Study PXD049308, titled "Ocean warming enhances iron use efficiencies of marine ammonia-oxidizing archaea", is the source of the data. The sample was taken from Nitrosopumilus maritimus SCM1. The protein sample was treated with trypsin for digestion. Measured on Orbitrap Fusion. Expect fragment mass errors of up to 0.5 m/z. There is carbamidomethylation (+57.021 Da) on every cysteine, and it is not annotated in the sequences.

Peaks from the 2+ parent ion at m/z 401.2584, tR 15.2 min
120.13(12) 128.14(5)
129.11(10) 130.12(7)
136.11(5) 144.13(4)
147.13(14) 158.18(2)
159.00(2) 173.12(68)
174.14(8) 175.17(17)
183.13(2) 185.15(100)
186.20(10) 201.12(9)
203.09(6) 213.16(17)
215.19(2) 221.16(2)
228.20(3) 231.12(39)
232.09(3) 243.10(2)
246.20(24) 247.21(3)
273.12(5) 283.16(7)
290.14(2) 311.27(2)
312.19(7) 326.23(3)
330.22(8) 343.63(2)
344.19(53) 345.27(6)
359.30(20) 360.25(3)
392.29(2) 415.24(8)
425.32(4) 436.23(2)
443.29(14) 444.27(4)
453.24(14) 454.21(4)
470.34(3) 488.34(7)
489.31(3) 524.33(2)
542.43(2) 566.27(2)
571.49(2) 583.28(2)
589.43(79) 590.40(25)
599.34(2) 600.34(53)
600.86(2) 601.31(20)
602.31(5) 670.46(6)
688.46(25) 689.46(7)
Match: LVTELVK [near certain, 99%]
Modifications: none
Chemical formula: C37H68N8O11
Calculated mass: 800.5008 Da
Error: +1.9 ppm
Share of listed intensity explained: 47%
Backbone bonds with an ion: 6 of 6
Species: Nitrosopumilus maritimus
Fragment assignments: [(147.13, "y1"), (246.20, "y2"), (359.30, "y3"), (488.34, "y4"), (589.43, "y5"), (688.46, "y6"), (213.16, "b2"), (443.29, "b4"), (129.11, "y1-H2O"), (228.20, "y2-H2O"), (470.34, "y4-H2O"), (670.46, "y6-H2O"), (425.32, "b4-H2O"), (185.15, "a2"), (415.24, "a4"), (360.25, "y3 iso1"), (444.27, "b4 iso1"), (489.31, "y4 iso1"), (590.40, "y5 iso1"), (689.46, "y6 iso1")]